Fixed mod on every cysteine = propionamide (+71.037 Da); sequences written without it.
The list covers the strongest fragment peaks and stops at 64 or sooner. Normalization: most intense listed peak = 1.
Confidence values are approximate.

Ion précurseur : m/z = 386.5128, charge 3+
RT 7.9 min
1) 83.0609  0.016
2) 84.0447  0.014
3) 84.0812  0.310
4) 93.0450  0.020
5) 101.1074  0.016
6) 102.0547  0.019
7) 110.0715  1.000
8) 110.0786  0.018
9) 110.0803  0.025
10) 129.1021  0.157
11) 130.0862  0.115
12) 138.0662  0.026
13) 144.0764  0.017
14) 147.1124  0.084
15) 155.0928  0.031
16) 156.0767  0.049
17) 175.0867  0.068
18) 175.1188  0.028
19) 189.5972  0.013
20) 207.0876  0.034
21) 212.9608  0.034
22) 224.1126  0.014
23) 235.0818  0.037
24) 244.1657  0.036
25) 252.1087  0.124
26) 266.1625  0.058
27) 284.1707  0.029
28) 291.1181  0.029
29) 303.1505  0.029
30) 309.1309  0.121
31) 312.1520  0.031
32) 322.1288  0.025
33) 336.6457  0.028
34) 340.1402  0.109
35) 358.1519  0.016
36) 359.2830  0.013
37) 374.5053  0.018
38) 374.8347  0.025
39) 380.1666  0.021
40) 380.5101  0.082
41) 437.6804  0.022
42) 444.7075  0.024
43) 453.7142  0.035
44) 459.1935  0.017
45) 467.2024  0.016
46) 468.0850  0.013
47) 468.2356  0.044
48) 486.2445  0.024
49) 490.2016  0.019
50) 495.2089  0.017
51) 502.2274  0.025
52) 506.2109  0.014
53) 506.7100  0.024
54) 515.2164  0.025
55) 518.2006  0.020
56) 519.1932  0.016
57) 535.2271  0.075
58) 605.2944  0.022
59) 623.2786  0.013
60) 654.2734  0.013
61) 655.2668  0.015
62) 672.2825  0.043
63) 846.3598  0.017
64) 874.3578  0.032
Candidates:
1. HNGPEHW[Oxidation]HK (probable, 90%)
PTMs: oxidation on W7
Elemental formula: C51H68N18O14
Calculated monoisotopic mass: 1156.5162 Da
Precursor mass error: +0.3 ppm
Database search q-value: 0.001
From protein: Carbonic anhydrase 2 (CA2, P00921)
Protein positions: 10-18
Species: Bos taurus
Precursor neutral mass: 1156.517 Da
Marked peaks:
ion	m/z
y1+	147.1124
y2+	284.1707
y3+	486.2445
y4++	312.1520
y7++	453.7142
b2+	252.1087
b3+	309.1309
b5+	535.2271
b6+	672.2825
b6++	336.6457
b7+	874.3578
b7++	437.6804
b8++	506.2109
y1-H2O+	129.1021
y1-NH3+	130.0862
y2-H2O+	266.1625
y3-H2O+	468.2356
y4-H2O+	605.2944
y7-H2O++	444.7075
b2-NH3+	235.0818
b3-H2O+	291.1181
b5-NH3+	518.2006
b6-H2O+	654.2734
a2+	224.1126
a7+	846.3598
prec-H2O+++	380.5101
HW[Oxidation] internal	340.1402
imm E-H2O	84.0447
imm K-NH3	84.0812
imm K	101.1074
imm E	102.0547
imm H	110.0715

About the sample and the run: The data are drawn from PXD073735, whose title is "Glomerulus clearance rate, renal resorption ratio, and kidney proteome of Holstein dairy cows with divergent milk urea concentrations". The sample analysed here came from Bos taurus. Sample details: strain: German Holstein; material: kidney cortex and medulla; medium: total mixed ration, 15% crude protein. Proteolytic enzyme: trypsin. Source instrument: Q Exactive HF.